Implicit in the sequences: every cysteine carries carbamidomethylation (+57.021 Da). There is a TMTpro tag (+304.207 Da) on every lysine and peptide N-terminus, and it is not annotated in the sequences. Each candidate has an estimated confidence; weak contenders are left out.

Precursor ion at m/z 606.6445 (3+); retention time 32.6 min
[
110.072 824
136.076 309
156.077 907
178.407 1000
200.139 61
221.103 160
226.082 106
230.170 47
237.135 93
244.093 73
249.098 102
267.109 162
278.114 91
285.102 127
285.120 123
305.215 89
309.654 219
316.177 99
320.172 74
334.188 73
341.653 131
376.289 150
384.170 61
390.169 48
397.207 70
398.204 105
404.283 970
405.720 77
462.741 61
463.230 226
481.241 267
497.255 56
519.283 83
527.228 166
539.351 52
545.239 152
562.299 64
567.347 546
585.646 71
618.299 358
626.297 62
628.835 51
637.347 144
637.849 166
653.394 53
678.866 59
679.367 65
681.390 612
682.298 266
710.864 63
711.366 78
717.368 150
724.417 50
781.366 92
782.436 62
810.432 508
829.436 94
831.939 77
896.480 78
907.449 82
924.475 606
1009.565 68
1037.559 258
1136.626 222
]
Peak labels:
y1 +H	156.077
y2 +E	285.120
y3 +I	398.204
y4 +M[Oxidation]	545.239
y5 +H	682.298
y5++	341.653
y6 +V	781.366
y10++	626.297
b1 +V	404.283
b2 +Y	567.347
b3 +N	681.390
b4 +E	810.432
b5 +N	924.475
b6 +L	1037.559
b7 +V	1136.626
b8++ +H	637.347
b9++ +M[Oxidation]	710.864
y2-H2O	267.109
y4-CH4SO	481.241
y4-H2O	527.228
y5-CH4SO	618.299
y5-CH4SO++	309.654
y6-CH4SO	717.368
b5-NH3	907.449
b8-NH3++	628.835
a1	376.289
a2	539.351
a3	653.394
a4	782.436
a5	896.480
a6	1009.565
int NE-H2O	226.082
int VH	237.135
int NE	244.093
int YN	278.114
int HM[Oxidation]	285.102
int VHM[Oxidation]	384.170
int M[Oxidation]IE	390.169
int LVHM[Oxidation]	497.255
H immonium	110.072
Y immonium	136.076
cleaved tag	305.215
b8++ isotope	637.849
b9++ isotope	711.366
Leading candidate: VYNENLVHM[Oxidation]IEH
Assignment confidence: 99%
Modifications: oxidation on M9; Formula: C74[13C]7H125N19[15N]2O24S; Explained intensity: 79%; Bonds covered: 11 of 11; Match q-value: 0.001; Protein: Pre-mRNA-splicing factor SPF27 (BCAS2, O75934); Protein positions: 137-148; Cleavage: one end was not made by the enzyme

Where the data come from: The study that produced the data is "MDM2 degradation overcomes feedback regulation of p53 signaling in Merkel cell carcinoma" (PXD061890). Species: Homo sapiens. The sample was digested using trypsin. The instrument was Orbitrap Fusion Lumos, and the fragmentation method was HCD.